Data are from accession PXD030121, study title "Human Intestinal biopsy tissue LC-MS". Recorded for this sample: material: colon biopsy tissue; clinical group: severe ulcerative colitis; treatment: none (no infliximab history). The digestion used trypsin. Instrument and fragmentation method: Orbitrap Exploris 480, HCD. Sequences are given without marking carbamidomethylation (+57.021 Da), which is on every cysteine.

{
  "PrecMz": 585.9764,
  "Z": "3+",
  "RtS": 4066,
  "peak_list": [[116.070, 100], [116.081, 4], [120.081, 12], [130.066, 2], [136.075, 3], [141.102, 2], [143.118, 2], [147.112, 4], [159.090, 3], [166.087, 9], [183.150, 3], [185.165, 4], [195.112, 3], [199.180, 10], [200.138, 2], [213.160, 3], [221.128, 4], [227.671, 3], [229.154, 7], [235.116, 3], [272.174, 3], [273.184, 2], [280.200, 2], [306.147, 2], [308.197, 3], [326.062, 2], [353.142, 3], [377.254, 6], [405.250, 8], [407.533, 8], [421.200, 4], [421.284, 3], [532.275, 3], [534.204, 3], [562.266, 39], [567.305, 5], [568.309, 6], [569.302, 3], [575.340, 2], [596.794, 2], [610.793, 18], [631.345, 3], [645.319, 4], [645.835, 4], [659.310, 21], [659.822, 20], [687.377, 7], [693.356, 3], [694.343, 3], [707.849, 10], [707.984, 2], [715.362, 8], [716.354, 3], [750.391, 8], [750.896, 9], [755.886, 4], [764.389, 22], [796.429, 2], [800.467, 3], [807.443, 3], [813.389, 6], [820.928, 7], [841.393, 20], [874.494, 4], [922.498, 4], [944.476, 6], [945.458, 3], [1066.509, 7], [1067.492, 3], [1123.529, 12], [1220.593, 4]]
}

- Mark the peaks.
  116.070 y1; 229.154 y2; 534.204 b5; 841.393 b8; 421.200 b8(2+); 1066.509 b10; 1123.529 b11; 562.266 b11(2+); 610.793 b12(2+); 707.849 b14(2+); 764.389 b15(2+); 820.928 b16(2+); 195.112 internal-PP; 308.197 internal-PPL; 405.250 internal-PPLP

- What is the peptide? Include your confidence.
  DHSHGPPLPQGPPPLLP (near certain)

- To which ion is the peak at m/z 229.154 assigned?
  m/z 229.154 is assigned as y2, that is, the last 2 residues (LP), charge 1+.